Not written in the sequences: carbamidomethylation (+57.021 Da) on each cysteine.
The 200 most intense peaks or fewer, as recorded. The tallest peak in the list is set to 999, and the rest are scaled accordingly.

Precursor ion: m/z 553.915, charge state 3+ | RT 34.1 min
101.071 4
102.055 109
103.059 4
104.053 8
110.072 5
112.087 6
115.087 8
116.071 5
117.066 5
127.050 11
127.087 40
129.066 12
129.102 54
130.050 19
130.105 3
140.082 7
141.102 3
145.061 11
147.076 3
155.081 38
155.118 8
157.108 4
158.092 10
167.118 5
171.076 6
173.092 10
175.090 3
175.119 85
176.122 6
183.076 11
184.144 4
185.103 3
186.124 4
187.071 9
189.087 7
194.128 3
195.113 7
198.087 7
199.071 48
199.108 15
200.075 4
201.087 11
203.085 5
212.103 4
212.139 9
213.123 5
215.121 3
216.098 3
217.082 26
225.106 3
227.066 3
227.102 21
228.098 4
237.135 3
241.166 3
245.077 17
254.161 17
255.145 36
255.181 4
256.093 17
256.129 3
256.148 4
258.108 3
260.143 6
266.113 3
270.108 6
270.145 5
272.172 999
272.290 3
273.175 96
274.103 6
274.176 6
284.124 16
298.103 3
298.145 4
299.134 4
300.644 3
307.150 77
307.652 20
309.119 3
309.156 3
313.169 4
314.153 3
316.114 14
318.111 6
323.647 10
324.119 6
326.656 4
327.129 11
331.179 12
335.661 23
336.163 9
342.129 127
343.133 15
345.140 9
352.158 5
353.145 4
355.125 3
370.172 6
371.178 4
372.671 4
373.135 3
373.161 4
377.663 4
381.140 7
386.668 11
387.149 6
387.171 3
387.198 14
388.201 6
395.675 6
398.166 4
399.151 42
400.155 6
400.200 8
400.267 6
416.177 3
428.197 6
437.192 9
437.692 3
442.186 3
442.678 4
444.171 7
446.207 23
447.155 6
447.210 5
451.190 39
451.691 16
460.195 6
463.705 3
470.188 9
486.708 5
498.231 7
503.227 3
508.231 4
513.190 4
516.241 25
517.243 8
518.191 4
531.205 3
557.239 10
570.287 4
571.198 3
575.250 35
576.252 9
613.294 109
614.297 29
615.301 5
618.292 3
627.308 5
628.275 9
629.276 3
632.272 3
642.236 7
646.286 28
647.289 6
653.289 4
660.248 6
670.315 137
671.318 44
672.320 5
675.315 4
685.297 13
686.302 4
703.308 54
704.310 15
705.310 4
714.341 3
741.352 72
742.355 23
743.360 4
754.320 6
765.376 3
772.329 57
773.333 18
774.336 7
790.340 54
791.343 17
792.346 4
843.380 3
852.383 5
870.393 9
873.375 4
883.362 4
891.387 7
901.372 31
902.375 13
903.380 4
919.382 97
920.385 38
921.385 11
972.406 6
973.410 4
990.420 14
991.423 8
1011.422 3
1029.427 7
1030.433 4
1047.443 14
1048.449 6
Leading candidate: KMADEAGSEAGPEDPR
Match confidence: 99%
Elemental formula: C66H106N20O28S; Calculated monoisotopic mass: 1658.7206 Da; Matched intensity: 90%; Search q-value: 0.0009; Protein: Fibrinogen alpha chain (FGA, A0A3Q2HTG2); Taxon: Equus caballus; Measured neutral mass: 1658.723 Da; Termini: one end was not made by the enzyme
What each peak is:
mz,ion
101.071,int(AG-CO)
102.055,imm E
103.059,imm E isotope
104.053,imm M
112.087,imm R-NH3
117.066,int(GS-CO)
127.050,int(GS-H2O)
127.087,int(GP-CO)
129.066,int(AG)
145.061,int(GS)
155.081,int(GP)
157.108,y1-H2O
158.092,y1-NH3
173.092,int(EA-CO)
175.090,int(MA-CO)
175.119,y1
176.122,y1 isotope
183.076,int(EA-H2O)
187.071,int(AD)
189.087,int(SE-CO)
198.087,int(AGS-H2O)
199.071,int(SE-H2O)
199.108,int(PE-CO)
200.075,int(SE-H2O) isotope
201.087,int(EA)
203.085,int(MA)
216.098,int(AGS)
217.082,int(SE)
227.066,int(DE-H2O)
227.102,int(PE)
245.077,int(DE)
254.161,y2-H2O
255.145,y2-NH3
256.093,int(GSE-H2O)
258.108,int(EAG)
260.143,b2
266.113,int(GPE-H2O)
272.172,y2
273.175,y2 isotope
274.103,int(GSE)
274.176,y2 2nd isotope
284.124,int(GPE)
298.103,int(ADE-H2O)
298.145,y5-H2O++
307.150,y5++
307.652,y5++ isotope
313.169,b3-H2O
314.153,b3-NH3
316.114,int(ADE)
318.111,int(MAD)
323.647,b6++
324.119,int(PED-H2O)
326.656,y6-H2O++
331.179,b3
335.661,y6++
336.163,y6++ isotope
342.129,int(PED)
343.133,int(PED) isotope
345.140,int(EAGS)
352.158,b7++
370.172,y3-NH3
373.135,int(DEAG)
386.668,b8-H2O++
387.149,int(ADEA)
387.171,b8-H2O++ isotope
387.198,y3
388.201,y3 isotope
395.675,b8++
399.151,int(GPED)
400.155,int(GPED) isotope
428.197,b4-H2O
446.207,b4
447.155,int(MADE)
447.210,b4 isotope
451.190,b9-H2O++
451.691,b9-H2O++ isotope
460.195,b9++
486.708,b10-H2O++
498.231,y4-H2O
516.241,y4
517.243,y4 isotope
557.239,b5-H2O
575.250,b5
576.252,b5 isotope
613.294,y5
614.297,y5 isotope
615.301,y5 2nd isotope
618.292,a6
628.275,b6-H2O
629.276,b6-H2O isotope
646.286,b6
647.289,b6 isotope
653.289,y6-NH3
670.315,y6
671.318,y6 isotope
672.320,y6 2nd isotope
675.315,a7
685.297,b7-H2O
686.302,b7-H2O isotope
703.308,b7
704.310,b7 isotope
705.310,b7 2nd isotope
741.352,y7
742.355,y7 isotope
743.360,y7 2nd isotope
772.329,b8-H2O
773.333,b8-H2O isotope
774.336,b8-H2O 2nd isotope
790.340,b8
791.343,b8 isotope
792.346,b8 2nd isotope
852.383,y8-H2O
870.393,y8
891.387,a9
901.372,b9-H2O
902.375,b9-H2O isotope
903.380,b9-H2O 2nd isotope
919.382,b9
920.385,b9 isotope
921.385,b9 2nd isotope
972.406,b10-H2O
973.410,b10-H2O isotope
990.420,b10
991.423,b10 isotope
1029.427,b11-H2O
1030.433,b11-H2O isotope
1047.443,b11
1048.449,b11 isotope

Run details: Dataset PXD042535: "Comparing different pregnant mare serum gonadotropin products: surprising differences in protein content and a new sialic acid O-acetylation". Species: Equus caballus. The study compares the protein composition and the site-specific N-glycosylation of four commercial pregnant mare serum gonadotropin (equine chorionic gonadotropin) products by proteomics. Each product is one run, analysed for protein identification and glycopeptides. The peptides come from proteins digested with trypsin. Data acquired on Q Exactive.